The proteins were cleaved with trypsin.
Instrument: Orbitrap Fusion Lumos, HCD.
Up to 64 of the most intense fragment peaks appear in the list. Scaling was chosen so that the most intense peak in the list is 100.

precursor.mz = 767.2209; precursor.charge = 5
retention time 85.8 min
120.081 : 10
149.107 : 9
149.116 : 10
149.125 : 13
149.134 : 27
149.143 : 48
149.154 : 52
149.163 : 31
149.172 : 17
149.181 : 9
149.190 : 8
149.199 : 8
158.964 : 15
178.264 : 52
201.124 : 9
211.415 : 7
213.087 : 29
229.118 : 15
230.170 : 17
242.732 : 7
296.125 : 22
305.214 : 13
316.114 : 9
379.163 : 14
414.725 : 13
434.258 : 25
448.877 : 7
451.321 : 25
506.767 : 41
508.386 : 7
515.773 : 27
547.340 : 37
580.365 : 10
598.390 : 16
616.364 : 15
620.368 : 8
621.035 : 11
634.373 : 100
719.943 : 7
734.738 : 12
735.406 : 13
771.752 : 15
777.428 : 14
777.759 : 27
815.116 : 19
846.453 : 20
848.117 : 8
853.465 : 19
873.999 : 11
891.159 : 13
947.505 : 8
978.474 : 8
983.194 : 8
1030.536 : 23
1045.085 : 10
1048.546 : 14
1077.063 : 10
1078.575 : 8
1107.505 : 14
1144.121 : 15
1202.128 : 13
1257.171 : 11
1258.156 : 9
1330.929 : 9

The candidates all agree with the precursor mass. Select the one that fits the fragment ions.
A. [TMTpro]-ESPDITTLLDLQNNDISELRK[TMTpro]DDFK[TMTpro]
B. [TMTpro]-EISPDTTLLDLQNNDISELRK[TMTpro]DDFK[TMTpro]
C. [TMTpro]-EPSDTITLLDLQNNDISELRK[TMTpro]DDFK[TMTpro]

Candidate B. For the b and y ions, the match counts are 13 for A, 15 for B and 12 for C.

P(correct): 99%
Explained peaks: [(120.081, "Imm-F"), (305.214, "cleaved tag"), (414.725, "y4^2+"), (434.258, "b1"), (451.321, "y1"), (547.340, "b2"), (598.390, "y2"), (616.364, "b3-H2O"), (620.368, "y10^3+"), (634.373, "b3"), (734.738, "y13^3+"), (777.428, "y14^3+"), (777.759, "y14^3+ iso1"), (815.116, "y15^3+"), (846.453, "b5"), (853.465, "y16^3+"), (891.159, "y17^3+"), (947.505, "b6"), (1030.536, "b7-H2O"), (1048.546, "b7")]